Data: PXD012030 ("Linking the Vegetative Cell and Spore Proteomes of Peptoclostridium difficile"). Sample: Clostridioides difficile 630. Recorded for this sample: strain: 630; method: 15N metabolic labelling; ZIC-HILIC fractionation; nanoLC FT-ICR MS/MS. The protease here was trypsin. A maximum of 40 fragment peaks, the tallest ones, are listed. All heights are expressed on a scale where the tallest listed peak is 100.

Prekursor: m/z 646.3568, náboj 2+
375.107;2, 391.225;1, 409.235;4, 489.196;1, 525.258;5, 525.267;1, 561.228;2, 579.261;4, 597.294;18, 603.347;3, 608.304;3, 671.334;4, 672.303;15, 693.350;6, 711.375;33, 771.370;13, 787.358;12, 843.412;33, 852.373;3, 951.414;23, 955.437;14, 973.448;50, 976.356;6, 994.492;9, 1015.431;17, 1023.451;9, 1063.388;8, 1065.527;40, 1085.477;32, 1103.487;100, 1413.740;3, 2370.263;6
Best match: LLANNYVELSR (0.90)
PTMs: none; Elemental formula: C57H94N16O18; Monoisotopic mass: 1290.6932 Da; Error: +4.5 ppm; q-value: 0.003; Protein match: 4-hydroxybutyrate dehydrogenase (4-hydroxybutanoate:NAD+ oxidoreductase) (4hbD, Q185L3); Protein's organism: Clostridioides difficile; Precursor neutral mass: 1290.699 Da
Labelled peaks: 603.347 -> y5, 994.492 -> y8, 1065.527 -> y9